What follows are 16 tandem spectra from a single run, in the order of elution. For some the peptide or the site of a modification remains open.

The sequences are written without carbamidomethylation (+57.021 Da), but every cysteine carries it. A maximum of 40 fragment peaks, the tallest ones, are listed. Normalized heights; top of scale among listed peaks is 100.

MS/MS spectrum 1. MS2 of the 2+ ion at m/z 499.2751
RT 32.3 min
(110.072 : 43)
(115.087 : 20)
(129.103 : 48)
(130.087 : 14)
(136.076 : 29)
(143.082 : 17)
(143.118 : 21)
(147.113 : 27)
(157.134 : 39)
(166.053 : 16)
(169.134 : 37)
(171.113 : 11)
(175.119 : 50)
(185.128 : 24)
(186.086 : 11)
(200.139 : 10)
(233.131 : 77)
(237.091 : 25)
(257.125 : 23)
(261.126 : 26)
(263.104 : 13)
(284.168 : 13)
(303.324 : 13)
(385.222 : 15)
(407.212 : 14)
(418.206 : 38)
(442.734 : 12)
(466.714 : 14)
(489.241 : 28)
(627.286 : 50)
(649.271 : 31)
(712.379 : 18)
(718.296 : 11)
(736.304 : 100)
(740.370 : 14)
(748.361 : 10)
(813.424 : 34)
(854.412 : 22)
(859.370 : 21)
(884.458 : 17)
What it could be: {"IATNNVTHK": 0.99}
PTMs: none; Cleavage: one end was not made by the enzyme
Explained peaks: 110.072 is imm. H | 129.103 is y1-H2O | 130.087 is y1-NH3 | 147.113 is y1 | 157.134 is a2 | 185.128 is b2 | 284.168 is y2 | 385.222 is y3 | 407.212 is y7++ | 442.734 is y8++ | 712.379 is y6 | 813.424 is y7 | 884.458 is y8

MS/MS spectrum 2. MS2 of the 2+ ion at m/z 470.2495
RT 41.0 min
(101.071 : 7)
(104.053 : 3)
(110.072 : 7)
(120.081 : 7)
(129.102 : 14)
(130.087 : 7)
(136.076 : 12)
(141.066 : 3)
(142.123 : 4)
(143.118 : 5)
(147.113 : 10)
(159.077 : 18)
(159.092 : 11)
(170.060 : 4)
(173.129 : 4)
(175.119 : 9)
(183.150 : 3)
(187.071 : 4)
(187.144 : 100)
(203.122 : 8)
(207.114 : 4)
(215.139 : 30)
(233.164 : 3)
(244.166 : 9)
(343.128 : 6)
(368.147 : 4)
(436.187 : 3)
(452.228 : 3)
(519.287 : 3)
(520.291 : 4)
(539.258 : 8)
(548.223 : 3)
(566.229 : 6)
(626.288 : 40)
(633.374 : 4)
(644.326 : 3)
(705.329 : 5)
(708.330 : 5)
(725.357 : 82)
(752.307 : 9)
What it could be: {"TIVSSYNR": 0.99}
PTMs: none; Cleavage: one end was not made by the enzyme
Explained peaks: 136.076 is imm. Y | 175.119 is y1 | 187.144 is a2 | 215.139 is b2 | 452.228 is y3 | 539.258 is y4 | 626.288 is y5 | 708.330 is y6-NH3 | 725.357 is y6

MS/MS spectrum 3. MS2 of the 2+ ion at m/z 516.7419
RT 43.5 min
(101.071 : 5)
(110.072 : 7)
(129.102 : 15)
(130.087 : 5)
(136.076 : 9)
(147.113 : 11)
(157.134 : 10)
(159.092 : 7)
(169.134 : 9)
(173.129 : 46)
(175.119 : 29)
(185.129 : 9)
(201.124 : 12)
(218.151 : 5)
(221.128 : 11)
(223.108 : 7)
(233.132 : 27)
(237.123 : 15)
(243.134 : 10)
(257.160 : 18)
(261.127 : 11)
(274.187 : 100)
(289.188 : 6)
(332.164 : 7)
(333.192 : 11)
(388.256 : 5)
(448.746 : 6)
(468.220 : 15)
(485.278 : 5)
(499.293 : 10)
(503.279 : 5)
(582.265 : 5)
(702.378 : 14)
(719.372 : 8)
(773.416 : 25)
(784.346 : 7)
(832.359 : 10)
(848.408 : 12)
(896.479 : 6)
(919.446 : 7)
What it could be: {"SISYNPSQH": 0.65}
Explained peaks: 101.071 is imm. Q | 110.072 is imm. H | 136.076 is imm. Y | 173.129 is a2 | 201.124 is b2 | 468.220 is y4 | 582.265 is y5 | 832.359 is y7

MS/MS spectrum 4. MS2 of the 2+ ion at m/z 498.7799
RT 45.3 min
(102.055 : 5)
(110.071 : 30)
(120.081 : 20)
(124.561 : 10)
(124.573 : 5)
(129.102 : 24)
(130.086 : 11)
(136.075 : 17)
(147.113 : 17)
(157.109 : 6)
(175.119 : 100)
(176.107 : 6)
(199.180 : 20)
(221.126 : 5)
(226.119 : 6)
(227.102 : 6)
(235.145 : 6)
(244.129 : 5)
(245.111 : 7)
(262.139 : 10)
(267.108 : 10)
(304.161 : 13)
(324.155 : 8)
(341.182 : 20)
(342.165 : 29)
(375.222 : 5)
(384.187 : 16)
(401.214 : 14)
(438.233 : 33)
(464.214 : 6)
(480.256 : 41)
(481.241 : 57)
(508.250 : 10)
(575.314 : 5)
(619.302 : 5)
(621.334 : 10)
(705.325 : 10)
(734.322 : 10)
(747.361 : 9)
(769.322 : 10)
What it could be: {"HEQLLLDK via the M+1 peak": 0.99}
PTMs: none
Explained peaks: 102.055 is imm. E | 110.071 is imm. H | 129.102 is y1-H2O | 130.086 is y1-NH3 | 147.113 is y1 | 244.129 is y2-H2O | 245.111 is y2-NH3 | 262.139 is y2 | 267.108 is b2 | 375.222 is y3 | 480.256 is a4 | 508.250 is b4 | 621.334 is b5

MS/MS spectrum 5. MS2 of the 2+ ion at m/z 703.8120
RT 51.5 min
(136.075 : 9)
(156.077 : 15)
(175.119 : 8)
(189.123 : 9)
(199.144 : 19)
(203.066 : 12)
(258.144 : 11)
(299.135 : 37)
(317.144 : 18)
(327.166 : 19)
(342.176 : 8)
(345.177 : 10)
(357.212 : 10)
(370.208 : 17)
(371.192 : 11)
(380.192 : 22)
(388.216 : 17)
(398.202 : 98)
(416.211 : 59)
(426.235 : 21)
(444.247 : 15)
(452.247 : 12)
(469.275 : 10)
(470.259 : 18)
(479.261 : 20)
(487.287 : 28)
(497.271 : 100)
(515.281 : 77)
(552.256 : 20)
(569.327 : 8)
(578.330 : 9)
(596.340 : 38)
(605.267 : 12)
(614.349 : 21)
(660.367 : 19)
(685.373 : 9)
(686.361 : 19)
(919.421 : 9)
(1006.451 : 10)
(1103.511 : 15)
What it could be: {"SDTPSSNLSYQAH": 0.90}
PTMs: none; Cleavage: one end was not made by the enzyme
Explained peaks: 136.075 is imm. Y | 156.077 is y1 | 203.066 is b2 | 552.256 is y10++ | 605.267 is y5 | 919.421 is y8 | 1006.451 is y9 | 1103.511 is y10

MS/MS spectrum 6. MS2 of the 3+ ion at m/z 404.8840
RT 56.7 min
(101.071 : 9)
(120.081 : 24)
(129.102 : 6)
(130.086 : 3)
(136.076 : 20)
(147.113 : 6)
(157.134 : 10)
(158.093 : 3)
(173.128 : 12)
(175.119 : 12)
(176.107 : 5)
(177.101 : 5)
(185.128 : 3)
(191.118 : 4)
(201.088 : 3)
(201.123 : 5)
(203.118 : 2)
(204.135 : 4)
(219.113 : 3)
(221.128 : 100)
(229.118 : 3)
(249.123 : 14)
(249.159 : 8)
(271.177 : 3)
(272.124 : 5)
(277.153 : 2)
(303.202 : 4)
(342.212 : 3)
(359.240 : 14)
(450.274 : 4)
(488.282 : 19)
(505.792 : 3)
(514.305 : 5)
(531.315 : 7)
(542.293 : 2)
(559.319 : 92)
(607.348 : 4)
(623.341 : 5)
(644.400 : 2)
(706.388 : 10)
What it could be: not identified

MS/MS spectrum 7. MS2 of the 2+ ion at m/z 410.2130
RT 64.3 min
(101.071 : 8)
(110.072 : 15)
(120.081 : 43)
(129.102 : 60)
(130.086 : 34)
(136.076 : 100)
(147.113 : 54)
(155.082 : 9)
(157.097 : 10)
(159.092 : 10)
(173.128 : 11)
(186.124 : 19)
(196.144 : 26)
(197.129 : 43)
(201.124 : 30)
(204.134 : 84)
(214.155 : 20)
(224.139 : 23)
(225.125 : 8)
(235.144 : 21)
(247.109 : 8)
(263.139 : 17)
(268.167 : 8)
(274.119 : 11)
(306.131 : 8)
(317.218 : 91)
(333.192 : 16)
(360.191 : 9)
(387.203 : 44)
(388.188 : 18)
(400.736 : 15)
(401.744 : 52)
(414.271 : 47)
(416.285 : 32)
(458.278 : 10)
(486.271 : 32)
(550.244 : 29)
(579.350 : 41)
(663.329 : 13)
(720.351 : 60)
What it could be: {"VGLGCWK": 0.99}
PTMs: only the fixed ones; Cleavage: one end was not made by the enzyme
Explained peaks: 129.102 is a2 | 130.086 is y1-NH3 | 147.113 is y1 | 157.097 is b2 | 159.092 is imm. W | 333.192 is y2 | 550.244 is y4 | 663.329 is y5 | 720.351 is y6

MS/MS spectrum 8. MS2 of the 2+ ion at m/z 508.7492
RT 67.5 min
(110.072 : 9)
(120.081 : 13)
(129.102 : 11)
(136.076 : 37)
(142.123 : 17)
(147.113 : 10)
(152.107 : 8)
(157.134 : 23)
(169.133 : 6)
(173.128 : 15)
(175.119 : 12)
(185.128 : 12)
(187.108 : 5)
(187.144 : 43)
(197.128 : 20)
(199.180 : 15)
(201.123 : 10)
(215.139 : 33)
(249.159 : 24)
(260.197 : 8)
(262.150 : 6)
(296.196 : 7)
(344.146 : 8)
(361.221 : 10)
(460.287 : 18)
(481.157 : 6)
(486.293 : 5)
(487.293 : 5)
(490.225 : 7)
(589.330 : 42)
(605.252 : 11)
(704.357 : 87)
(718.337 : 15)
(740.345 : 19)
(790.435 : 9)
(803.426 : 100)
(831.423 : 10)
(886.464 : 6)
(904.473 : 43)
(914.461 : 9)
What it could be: {"YISYDDLK": 0.60}
Explained peaks: 129.102 is y1-H2O | 136.076 is imm. Y | 147.113 is y1 | 249.159 is a2 | 260.197 is y2 | 740.345 is y6

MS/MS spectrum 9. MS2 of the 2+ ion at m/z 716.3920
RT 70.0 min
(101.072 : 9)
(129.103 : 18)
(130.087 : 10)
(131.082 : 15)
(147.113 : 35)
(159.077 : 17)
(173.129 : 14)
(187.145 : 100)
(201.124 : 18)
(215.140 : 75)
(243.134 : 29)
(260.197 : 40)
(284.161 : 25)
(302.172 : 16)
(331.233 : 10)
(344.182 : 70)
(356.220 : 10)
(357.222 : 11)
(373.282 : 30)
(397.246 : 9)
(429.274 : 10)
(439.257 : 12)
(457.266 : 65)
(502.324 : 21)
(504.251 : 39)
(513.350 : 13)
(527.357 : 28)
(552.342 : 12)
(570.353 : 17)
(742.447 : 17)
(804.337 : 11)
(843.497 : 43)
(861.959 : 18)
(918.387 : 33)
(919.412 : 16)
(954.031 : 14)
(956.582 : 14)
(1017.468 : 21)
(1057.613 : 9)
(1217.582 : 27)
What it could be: {"SATDTLTSQPVAIK": 0.99}
PTMs: none; Cleavage: one end was not made by the enzyme
Explained peaks: 101.072 is imm. Q | 129.103 is y1-H2O | 130.087 is y1-NH3 | 131.082 is a2 | 147.113 is y1 | 159.077 is b2 | 260.197 is y2 | 284.161 is internal-LTS-H2O | 302.172 is internal-LTS | 331.233 is y3 | 527.357 is y5 | 742.447 is y7 | 843.497 is y8 | 956.582 is y9

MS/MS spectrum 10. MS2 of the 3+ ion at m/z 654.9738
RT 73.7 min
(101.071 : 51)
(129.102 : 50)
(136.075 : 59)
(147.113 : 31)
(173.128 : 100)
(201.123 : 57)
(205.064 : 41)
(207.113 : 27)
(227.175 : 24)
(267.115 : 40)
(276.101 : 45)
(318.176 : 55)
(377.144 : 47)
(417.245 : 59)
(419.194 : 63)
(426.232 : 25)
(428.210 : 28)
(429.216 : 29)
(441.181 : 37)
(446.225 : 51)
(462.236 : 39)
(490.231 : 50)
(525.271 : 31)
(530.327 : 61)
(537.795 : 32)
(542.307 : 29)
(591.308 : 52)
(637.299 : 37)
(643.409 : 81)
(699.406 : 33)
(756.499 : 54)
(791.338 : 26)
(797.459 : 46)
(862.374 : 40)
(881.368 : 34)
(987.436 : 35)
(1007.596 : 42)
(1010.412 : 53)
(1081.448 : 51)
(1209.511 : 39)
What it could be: {"AALNHFAM[+15.9949]DIASEEPSDK via the M+1 peak": 0.90}
PTMs: oxidation on M8
Explained peaks: 129.102 is y1-H2O | 147.113 is y1 | 428.210 is y4-H2O | 446.225 is y4 | 490.231 is b5-NH3 | 637.299 is b6-NH3 | 791.338 is y7 | 862.374 is y8 | 987.436 is b9

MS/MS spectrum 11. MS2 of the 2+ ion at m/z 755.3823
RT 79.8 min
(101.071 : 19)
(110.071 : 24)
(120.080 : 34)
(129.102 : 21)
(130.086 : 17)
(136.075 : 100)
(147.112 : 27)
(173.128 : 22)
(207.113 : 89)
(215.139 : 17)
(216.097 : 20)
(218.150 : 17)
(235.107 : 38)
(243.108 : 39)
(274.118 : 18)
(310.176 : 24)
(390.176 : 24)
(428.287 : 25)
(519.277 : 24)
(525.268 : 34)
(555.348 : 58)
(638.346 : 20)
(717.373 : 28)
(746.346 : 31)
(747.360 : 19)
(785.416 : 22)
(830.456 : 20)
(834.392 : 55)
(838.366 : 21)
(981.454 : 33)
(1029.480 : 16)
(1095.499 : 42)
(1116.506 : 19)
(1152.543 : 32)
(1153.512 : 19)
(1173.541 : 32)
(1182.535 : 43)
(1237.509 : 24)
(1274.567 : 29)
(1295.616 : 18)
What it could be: {"LTLSNFSSQEVER": 0.99}
PTMs: none; Cleavage: one end was not made by the enzyme
Explained peaks: 101.071 is imm. Q | 120.080 is imm. F | 215.139 is b2 | 747.360 is y6 | 834.392 is y7 | 981.454 is y8 | 1095.499 is y9 | 1182.535 is y10 | 1295.616 is y11

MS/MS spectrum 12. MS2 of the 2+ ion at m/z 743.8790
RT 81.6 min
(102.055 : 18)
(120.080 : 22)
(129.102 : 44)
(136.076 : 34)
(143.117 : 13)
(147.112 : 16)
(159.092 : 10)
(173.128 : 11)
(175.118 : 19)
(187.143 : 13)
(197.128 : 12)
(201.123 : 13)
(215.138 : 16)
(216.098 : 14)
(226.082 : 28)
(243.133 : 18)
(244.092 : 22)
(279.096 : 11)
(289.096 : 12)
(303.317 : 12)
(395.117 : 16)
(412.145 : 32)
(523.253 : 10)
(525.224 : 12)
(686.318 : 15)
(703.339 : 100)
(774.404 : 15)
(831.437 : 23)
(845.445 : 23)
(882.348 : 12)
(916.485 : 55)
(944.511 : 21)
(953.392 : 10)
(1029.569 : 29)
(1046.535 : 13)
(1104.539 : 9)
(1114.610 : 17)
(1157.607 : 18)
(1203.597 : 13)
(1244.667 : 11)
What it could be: {"ENEGLLKPPVNNY": 0.90}
PTMs: none; Cleavage: one end was not made by the enzyme
Explained peaks: 102.055 is a1 | 136.076 is imm. Y | 197.128 is internal-PV | 216.098 is a2 | 226.082 is b2-H2O | 244.092 is b2 | 279.096 is y2-NH3 | 412.145 is b4-H2O | 525.224 is b5-H2O | 686.318 is y6-NH3 | 703.339 is y6 | 831.437 is y7 | 944.511 is y8 | 1114.610 is y10

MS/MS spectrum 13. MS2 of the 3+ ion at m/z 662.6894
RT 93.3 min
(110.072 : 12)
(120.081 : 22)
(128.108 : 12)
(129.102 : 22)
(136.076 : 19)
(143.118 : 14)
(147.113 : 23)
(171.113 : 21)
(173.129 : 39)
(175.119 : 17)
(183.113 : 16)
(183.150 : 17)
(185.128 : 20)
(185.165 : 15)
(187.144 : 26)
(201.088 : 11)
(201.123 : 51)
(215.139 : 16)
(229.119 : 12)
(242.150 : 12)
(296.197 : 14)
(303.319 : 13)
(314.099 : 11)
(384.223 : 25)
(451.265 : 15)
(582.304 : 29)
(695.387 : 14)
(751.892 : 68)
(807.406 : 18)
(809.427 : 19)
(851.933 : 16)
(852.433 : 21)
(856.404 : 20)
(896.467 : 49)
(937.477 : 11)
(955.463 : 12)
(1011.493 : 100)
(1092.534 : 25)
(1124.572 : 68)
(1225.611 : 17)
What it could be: {"IGIAEPLSLHVDTYGTATK": 0.90}
PTMs: none; Cleavage: one end was not made by the enzyme
Explained peaks: 110.072 is imm. H | 129.102 is y1-H2O | 136.076 is imm. Y | 143.118 is a2 | 147.113 is y1 | 171.113 is b2 | 242.150 is internal-GIA | 451.265 is internal-LSLH | 751.892 is y14++ | 807.406 is y15-H2O++ | 851.933 is y16++ | 852.433 is y16++ M+1 | 856.404 is y8 | 955.463 is y9 | 1092.534 is y10

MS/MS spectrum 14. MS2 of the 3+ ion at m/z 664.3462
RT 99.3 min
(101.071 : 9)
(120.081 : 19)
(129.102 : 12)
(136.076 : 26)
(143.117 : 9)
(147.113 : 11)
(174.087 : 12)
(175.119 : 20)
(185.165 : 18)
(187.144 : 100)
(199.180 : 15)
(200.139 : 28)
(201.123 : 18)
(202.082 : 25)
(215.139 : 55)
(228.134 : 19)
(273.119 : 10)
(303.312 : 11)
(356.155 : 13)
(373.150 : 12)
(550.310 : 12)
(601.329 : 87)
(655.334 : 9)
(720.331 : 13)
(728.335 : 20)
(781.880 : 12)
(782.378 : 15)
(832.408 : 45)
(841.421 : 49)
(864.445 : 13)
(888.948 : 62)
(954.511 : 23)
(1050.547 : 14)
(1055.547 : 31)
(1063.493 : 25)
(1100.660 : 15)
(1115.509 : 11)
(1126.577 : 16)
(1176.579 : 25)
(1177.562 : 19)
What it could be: {"TLLTMERPVSFDPESIR": 0.90}
PTMs: none; Cleavage: one end was not made by the enzyme
Explained peaks: 120.081 is imm. F | 175.119 is y1 | 187.144 is a2 | 201.123 is internal-SI | 215.139 is b2 | 601.329 is y5 | 781.880 is y13++ | 782.378 is y13++ M+1 | 832.408 is y14++ | 888.948 is y15++

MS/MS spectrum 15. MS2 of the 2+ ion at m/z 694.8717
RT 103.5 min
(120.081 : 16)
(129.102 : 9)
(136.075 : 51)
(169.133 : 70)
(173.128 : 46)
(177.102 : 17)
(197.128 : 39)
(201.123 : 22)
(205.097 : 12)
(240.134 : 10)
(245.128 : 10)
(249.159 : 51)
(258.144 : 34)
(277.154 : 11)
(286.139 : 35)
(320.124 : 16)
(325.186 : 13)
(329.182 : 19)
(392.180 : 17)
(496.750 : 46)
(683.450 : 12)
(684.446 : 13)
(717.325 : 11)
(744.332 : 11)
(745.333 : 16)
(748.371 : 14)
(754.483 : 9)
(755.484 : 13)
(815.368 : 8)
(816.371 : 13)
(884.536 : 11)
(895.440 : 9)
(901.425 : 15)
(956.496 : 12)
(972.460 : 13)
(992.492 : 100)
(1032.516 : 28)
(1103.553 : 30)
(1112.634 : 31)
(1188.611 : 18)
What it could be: {"SIPVPFLETEEK": 0.80}
Explained peaks: 120.081 is imm. F | 129.102 is y1-H2O | 173.128 is a2 | 201.123 is b2 | 258.144 is y2-H2O | 496.750 is y8++ | 748.371 is y6 | 895.440 is y7 | 992.492 is y8 | 1188.611 is y10

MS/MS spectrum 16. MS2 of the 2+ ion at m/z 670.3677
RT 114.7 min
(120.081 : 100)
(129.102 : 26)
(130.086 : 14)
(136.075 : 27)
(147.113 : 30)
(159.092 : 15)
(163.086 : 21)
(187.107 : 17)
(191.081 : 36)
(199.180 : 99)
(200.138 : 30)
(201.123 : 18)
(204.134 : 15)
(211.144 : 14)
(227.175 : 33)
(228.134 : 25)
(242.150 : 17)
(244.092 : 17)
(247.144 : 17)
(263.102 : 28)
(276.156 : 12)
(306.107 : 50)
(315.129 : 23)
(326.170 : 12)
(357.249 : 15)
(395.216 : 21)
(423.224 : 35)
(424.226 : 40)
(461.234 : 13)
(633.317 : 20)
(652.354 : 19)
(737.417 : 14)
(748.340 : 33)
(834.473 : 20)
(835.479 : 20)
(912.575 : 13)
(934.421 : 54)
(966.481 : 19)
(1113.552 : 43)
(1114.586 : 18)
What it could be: {"LIFDNFTTALGK": 0.85}
PTMs: none; Cleavage: one end was not made by the enzyme
Explained peaks: 120.081 is imm. F | 129.102 is y1-H2O | 130.086 is y1-NH3 | 147.113 is y1 | 187.107 is y2-NH3 | 199.180 is a2 | 204.134 is y2 | 227.175 is b2 | 242.150 is internal-ALG | 737.417 is y7 | 966.481 is y9 | 1113.552 is y10

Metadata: Protease for the digest: trypsin. Ion dissociation was performed by HCD.